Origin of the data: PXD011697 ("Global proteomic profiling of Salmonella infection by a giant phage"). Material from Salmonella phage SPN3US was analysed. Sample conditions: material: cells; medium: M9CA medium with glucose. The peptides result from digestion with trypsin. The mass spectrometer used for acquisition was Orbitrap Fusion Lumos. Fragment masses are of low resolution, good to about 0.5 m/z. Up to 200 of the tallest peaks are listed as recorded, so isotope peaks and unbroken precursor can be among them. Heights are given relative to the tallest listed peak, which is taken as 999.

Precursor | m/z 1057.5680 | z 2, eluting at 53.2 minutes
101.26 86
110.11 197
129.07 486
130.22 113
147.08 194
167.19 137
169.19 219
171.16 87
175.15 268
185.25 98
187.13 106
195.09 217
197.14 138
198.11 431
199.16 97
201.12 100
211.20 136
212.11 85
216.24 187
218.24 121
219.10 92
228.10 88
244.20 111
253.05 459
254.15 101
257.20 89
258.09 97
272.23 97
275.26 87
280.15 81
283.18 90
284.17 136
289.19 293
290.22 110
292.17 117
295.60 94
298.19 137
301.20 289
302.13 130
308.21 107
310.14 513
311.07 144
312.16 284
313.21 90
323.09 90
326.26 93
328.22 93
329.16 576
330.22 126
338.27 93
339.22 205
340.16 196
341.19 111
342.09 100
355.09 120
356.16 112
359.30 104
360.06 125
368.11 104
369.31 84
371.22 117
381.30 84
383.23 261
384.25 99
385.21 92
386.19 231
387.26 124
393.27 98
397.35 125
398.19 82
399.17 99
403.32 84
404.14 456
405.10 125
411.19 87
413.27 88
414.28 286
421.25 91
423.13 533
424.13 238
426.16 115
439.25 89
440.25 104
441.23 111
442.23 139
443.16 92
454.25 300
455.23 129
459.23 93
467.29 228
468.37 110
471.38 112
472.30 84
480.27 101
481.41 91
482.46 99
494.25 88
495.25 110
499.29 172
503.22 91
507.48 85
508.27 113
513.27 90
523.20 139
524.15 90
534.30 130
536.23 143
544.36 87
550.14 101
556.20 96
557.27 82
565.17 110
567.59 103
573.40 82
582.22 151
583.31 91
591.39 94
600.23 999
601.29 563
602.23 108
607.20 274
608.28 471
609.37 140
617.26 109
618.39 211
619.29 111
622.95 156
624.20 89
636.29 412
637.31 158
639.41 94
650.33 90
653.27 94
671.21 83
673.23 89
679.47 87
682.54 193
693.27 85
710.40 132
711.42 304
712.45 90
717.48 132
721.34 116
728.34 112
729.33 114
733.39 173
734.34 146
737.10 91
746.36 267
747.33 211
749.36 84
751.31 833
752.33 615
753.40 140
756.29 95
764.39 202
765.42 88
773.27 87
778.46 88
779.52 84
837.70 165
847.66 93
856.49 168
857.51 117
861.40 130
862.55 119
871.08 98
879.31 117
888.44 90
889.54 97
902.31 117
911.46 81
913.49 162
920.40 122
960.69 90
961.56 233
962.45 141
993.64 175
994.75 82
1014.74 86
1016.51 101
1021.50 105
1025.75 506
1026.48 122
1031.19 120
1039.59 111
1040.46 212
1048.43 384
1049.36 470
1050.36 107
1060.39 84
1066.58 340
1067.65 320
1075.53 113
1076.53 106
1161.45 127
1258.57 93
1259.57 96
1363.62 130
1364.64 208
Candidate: GSALLGHDPAEPLKQPVDAAK [confident]
Mods: none
Calculated mass: 2113.1168 Da
Error: +2.2 ppm
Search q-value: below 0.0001
Ions assigned: 110.11 = H immonium, 129.07 = y1-H2O+, 147.08 = y1+, 198.11 = b3-H2O+, 289.19 = y3+, 329.16 = b4+, 386.19 = y4-H2O+, 404.14 = y4+, 405.10 = y4+ iso1, 442.23 = b5+, 499.29 = b6+, 503.22 = y5+, 600.23 = y6+, 608.28 = a7+, 636.29 = b7+, 637.31 = b7+ iso1, 728.34 = y7+, 751.31 = b8+, 856.49 = y8+, 857.51 = y8+ iso1, 1066.58 = y10+, 1258.57 = b13+, 1363.62 = y13+